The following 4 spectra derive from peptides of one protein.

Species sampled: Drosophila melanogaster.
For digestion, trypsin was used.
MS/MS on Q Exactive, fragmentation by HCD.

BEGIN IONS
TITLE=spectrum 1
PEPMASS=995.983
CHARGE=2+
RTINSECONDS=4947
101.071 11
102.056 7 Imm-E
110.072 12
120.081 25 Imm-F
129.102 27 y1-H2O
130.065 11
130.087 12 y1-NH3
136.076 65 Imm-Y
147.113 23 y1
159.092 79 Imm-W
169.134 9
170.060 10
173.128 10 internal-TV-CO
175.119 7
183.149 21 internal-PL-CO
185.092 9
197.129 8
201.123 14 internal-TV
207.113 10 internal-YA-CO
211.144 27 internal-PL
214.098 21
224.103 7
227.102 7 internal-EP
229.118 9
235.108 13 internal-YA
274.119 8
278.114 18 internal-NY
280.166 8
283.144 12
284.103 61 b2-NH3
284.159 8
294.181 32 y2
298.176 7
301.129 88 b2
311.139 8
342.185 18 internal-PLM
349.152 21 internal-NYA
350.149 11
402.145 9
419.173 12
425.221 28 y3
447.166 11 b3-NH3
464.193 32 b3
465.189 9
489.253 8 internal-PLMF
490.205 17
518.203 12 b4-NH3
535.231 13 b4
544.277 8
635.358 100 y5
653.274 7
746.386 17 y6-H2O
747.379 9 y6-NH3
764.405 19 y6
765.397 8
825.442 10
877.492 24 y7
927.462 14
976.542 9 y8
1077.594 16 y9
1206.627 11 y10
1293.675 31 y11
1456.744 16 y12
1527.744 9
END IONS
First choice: WNYAYSETVIEPLMFK
Conf.: confident

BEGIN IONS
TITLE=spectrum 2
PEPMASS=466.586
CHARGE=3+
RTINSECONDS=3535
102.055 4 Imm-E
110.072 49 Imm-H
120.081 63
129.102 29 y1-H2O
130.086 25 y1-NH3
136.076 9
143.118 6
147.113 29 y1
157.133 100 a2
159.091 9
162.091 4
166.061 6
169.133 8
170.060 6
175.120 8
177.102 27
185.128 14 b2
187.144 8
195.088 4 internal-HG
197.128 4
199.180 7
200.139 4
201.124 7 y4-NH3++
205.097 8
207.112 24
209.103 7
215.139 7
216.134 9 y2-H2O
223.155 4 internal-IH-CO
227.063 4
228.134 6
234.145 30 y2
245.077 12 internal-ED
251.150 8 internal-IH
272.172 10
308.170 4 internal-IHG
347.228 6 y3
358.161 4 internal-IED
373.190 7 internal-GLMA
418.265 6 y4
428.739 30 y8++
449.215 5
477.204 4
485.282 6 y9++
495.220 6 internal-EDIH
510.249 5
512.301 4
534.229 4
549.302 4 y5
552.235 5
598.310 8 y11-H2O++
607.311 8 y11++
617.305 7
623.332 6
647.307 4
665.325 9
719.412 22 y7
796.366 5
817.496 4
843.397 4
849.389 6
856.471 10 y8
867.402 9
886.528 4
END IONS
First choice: AIEDIHGLMALSK
Conf.: confident

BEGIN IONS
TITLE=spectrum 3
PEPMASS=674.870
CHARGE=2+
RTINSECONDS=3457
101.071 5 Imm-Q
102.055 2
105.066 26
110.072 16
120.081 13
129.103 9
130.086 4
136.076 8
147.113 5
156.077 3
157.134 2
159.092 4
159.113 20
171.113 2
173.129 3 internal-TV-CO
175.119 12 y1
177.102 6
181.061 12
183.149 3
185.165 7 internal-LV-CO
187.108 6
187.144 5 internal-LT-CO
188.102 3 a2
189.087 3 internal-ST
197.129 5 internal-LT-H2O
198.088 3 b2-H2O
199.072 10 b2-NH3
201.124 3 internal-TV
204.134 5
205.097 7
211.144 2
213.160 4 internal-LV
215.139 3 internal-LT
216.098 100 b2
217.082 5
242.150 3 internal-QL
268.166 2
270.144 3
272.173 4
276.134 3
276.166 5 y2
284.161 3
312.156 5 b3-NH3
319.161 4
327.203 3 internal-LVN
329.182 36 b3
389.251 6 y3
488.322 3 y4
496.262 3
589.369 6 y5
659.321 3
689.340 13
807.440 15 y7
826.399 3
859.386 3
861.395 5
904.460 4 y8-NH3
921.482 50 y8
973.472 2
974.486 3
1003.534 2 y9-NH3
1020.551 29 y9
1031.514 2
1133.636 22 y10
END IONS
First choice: SQLVNMSTVLTR
Conf.: fairly confident

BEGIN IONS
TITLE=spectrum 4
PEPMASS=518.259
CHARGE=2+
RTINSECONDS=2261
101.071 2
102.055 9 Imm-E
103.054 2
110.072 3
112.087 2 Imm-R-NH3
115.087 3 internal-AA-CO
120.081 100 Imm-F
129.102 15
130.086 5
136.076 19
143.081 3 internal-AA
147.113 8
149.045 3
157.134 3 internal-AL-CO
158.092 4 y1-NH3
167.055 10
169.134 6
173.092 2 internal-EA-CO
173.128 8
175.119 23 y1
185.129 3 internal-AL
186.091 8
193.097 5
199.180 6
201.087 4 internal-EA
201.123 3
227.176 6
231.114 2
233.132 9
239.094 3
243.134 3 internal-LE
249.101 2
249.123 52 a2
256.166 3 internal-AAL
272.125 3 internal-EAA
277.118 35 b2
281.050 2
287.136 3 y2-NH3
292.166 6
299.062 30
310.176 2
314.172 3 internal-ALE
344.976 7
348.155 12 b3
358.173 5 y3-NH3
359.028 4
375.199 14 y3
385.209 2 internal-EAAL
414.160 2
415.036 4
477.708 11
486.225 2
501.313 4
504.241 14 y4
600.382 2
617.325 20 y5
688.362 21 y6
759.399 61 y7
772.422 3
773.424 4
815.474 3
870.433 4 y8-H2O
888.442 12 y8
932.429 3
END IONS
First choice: FEAALEAER
Conf.: confident

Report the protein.
Eukaryotic translation initiation factor 3 subunit A (eIF3a, Q9VN25).

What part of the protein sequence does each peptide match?
WNYAYSETVIEPLMFK (40-55), AIEDIHGLMALSK (256-268), SQLVNMSTVLTR (524-535), FEAALEAER (782-790).

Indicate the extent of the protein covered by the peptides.
4%, that is 50 of 1140 residues.